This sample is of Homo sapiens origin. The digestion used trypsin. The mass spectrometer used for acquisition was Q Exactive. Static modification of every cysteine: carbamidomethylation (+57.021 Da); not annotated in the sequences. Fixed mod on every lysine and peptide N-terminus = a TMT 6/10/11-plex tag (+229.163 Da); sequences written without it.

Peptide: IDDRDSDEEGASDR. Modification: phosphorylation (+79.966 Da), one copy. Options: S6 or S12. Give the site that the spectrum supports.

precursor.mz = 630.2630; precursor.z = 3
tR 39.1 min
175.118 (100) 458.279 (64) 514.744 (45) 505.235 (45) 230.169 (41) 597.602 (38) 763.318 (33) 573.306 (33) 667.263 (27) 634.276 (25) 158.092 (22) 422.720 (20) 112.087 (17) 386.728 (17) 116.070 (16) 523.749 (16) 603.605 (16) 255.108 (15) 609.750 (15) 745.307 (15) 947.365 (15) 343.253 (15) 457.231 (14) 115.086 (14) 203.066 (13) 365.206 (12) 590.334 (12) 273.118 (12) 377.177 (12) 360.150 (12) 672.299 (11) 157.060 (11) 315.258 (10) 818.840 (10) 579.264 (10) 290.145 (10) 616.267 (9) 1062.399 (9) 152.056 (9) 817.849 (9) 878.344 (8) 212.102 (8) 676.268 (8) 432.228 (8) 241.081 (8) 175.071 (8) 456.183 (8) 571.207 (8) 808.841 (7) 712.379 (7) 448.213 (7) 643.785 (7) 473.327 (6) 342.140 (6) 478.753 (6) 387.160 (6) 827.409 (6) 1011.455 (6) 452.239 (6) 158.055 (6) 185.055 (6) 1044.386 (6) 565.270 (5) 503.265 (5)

The modification resides on S6; written in full, IDDRDS(+79.97)DEEGASDR. It is S6, and not S12, that fits y5 at 505.235, y6 at 634.276 and y7 at 763.318.

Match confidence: very strong
Annotation:
112.087  imm(R-NH3)
158.092  y1-NH3
175.071  int SD-CO
175.118  y1
185.055  int SD-H2O
203.066  int SD
230.169  whole tag
273.118  y2-NH3
290.145  y2
315.258  a1
343.253  b1
360.150  y3-NH3
365.206  b4++
377.177  y3
387.160  int DDR
422.720  b5++
448.213  y4
457.231  b6-H3PO4++
458.279  b2
505.235  y5
514.744  b7-H3PO4++
573.306  b3
579.264  b8-H3PO4++
597.602  parent-H3PO4+++
609.750  y11-H3PO4++
616.267  y6-H2O
634.276  y6
643.785  b9-H3PO4++
667.263  y12-H3PO4++
672.299  b10-H3PO4++
712.379  b4-NH3
745.307  y7-H2O
763.318  y7
808.841  b13-H3PO4++
827.409  b5-NH3
878.344  y8
947.365  y9-H3PO4
1062.399  y10-H3PO4